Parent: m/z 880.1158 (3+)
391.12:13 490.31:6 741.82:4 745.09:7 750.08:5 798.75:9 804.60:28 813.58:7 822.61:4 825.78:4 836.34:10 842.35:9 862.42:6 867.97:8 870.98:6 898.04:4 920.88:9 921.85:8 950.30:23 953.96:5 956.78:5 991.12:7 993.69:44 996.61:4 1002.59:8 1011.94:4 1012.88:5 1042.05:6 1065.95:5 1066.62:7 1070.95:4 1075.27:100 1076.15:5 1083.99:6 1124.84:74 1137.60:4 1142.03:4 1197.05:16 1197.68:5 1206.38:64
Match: NLYVYSGSEHPHLGQNPEKLEVK
Confidence: 0.99
Also possible: -
Modifications: none | Elemental formula: C118H180N32O37 | Calculated mass: 2637.3187 Da | Precursor error: +2.6 ppm | Intensity explained: 72% | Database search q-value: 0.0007 | From protein: Large ribosomal subunit protein uL13 (rplM, Q4A937) | Residues: 122-144 | Neutral mass: 2637.326 Da
Fragment matches: 842.35 -> y7, 813.58 -> y14^2, 950.30 -> y17^2 +GSE, 993.69 -> y18^2 +S, 1075.27 -> y19^2 +Y, 1124.84 -> y20^2 +V, 1206.38 -> y21^2 +Y, 391.12 -> b3 +NLY, 490.31 -> b4 +V, 1011.94 -> b18^2, 804.60 -> y21^3 or y14-H2O^2, 836.34 -> y22-H2O^3 or y22-NH3^3, 1197.05 -> b21^2 or y21-H2O^2

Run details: Species in the dataset: Mesomycoplasma hyopneumoniae J and Mesomycoplasma hyopneumoniae 7448. Sample details: strain: 7448; treatment: control (no stress). The proteins were cleaved with trypsin. Peptides were fragmented with CID and the spectra were recorded on LTQ Orbitrap Elite. MS2 resolution: low (0.5 m/z tolerance).